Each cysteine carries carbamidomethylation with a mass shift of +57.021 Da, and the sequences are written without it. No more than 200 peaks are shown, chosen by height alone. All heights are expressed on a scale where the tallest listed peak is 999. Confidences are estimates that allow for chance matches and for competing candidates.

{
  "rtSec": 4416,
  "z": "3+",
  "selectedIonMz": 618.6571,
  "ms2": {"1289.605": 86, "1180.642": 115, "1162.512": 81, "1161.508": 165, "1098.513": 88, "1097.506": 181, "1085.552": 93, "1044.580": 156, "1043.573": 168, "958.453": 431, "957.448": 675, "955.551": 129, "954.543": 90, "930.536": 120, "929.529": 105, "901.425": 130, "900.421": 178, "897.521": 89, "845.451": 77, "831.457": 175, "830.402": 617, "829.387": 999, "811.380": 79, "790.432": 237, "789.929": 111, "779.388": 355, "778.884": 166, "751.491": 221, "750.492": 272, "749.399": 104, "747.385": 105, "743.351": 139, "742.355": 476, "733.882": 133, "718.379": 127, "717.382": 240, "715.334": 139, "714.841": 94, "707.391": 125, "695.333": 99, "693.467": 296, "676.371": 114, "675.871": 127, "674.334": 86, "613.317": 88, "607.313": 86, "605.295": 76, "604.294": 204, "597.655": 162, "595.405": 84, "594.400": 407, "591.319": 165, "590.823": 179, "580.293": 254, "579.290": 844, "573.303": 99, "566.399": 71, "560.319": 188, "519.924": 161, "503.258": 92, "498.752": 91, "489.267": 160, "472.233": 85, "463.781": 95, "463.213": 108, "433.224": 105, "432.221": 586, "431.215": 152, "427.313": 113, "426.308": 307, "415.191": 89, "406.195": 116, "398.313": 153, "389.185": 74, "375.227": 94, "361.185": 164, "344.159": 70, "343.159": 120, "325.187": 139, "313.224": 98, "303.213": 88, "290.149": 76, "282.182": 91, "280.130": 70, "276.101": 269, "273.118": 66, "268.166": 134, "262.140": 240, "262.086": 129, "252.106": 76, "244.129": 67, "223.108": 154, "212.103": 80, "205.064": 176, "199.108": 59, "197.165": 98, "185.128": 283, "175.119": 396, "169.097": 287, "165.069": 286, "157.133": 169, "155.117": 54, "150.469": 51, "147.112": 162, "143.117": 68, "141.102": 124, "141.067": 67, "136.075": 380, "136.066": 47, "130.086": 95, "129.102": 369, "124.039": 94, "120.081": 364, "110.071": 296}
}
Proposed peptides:
#1 KLALPAVGM(+15.99)GASYFAADR [secure, 99%]
Mods: oxidation on M9 | Chemical formula: C83H132N22O24S | Precursor error: -0.6 ppm | Intensity explained: 54% | Backbone bonds with an ion: 14 of 17 | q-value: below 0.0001 | Protein match: Dense granule protein 7 (GRA7, O00933) | Measured neutral mass: 1852.949 Da | Stretches of unproven order: K1-A3, P5-A6
Matched peaks:
mz,ion
829.387,y7
579.290,y5
957.448,y9
432.221,y4
742.355,y6
958.453,y9+i
594.400,b6
175.119,y1
136.075,imm(Y)
120.081,imm(F)
426.308,b4
693.467,b7
169.097,int(PA)
185.128,int(LA)
750.492,b8
276.101,int(M(+15.99)GA)
580.293,y5+i
751.491,b8+i
1097.506,y11-64
900.421,y8
205.064,int(GM(+15.99))
157.133,int(LA-28)
1161.508,y11
361.185,y3
398.313,a4
325.187,int(PAVG)
268.166,int(PAV)
901.425,y8+i
262.086,int(GM(+15.99)G)
141.102,int(PA-28)
406.195,y7-18^2
427.313,b4+i
747.385,b15^2
433.224,y4+i
313.224,b3
714.841,y14^2
282.182,int(ALP)
954.543,b10
897.521,b9
415.191,y7^2
1098.513,y11-64+i
595.405,b6+i
1162.512,y11+i
811.380,y7-18
290.149,y2
273.118,y2-17

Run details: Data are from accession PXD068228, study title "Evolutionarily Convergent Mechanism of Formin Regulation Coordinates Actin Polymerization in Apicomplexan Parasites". Source organism: Toxoplasma gondii ME49. Proteins were proteolysed with trypsin. The mass spectrometer used for acquisition was Orbitrap Eclipse.